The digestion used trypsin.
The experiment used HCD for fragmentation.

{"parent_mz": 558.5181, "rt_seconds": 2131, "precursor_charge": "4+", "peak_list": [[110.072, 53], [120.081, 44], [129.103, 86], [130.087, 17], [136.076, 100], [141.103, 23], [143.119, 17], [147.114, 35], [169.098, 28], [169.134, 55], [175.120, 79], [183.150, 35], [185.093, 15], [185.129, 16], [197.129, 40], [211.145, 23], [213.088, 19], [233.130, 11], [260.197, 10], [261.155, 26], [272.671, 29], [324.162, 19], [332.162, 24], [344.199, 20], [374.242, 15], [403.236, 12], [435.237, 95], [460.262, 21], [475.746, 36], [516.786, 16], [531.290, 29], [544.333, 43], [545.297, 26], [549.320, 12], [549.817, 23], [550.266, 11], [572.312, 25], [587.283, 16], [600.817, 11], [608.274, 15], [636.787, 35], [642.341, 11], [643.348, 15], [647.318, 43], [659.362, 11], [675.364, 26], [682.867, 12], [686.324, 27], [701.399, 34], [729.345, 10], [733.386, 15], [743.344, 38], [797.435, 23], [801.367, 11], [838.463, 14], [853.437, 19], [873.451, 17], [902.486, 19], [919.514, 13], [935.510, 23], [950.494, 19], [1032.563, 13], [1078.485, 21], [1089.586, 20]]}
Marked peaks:
ion	m/z
y1	175.12
y3	435.24
y4	550.27
y5	647.32
y5²⁺	324.16
b5	587.28
b9	1078.49
b10²⁺	608.27
b11²⁺	636.79
b12²⁺	686.32
b13²⁺	743.34
immonium H	110.07
immonium Y	136.08
Shortlist: {"RDESVVDNYHGVNVPDPYR": "99%"}
Modified residues: none
Elemental formula: C96H143N29O33
Monoisotopic mass: 2230.0403 Da
Mass error: +1.3 ppm
Looks chimeric with: IPPAYVKTFQGPPHGIQVER (4+), giving b2 211.15, y4 531.29, y6 701.40, y7 838.46, y8 935.51, y9 1032.56, y10 1089.59